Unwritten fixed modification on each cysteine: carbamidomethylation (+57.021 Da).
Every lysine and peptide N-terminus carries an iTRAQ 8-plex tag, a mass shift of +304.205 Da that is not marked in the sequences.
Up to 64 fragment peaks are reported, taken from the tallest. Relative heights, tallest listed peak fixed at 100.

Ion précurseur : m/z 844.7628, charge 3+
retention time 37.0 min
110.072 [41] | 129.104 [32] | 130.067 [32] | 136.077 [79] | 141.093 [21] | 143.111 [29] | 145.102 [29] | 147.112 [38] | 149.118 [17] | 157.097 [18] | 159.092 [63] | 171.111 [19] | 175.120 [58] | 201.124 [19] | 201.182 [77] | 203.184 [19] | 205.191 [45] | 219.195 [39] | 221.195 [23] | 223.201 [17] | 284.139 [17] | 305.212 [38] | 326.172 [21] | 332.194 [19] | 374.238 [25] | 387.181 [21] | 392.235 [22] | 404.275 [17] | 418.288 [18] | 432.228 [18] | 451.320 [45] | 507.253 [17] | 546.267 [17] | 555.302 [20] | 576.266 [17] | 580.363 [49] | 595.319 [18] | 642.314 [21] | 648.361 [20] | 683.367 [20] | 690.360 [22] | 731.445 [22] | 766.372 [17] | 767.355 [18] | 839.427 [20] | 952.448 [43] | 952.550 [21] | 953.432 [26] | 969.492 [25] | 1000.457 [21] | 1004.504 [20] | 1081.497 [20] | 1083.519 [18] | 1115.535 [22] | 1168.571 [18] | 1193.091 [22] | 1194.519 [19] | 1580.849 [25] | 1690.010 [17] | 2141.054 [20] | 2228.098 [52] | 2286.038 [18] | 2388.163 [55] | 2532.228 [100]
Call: SYQLRPGTMIEWGNYWAR
Conf.: firm, 99%
PTMs: only the fixed ones
Chemical formula: C109[13C]7H170N31[15N]O30S
Monoisotopic mass: 2531.2687 Da
Precursor error: -0.8 ppm
Cleavages seen: 10 of 17
Protein match: NIPSNAP domain-containing protein (NIPSNAP2, A0ABI7XNY6)
Protein's organism: Felis catus
Measured neutral mass: 2531.267 Da
Stretches of unproven order: L4-R5, P6-I10, G13-N14, W16-A17
Labelled peaks:
mz,ion
136.08,Y immonium
159.09,W immonium
175.12,y1+
305.21,intact tag
432.23,y3+
555.30,b2+
683.37,b3+
766.37,y6+
952.45,y7+
952.55,b5+
969.49,b14++
1081.50,y8+
1580.85,b11+
2141.05,y17+

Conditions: Source organism: Felis catus. The sample: time: 7 days post-infection. Cleavage enzyme: trypsin. MS/MS acquired on TripleTOF 5600.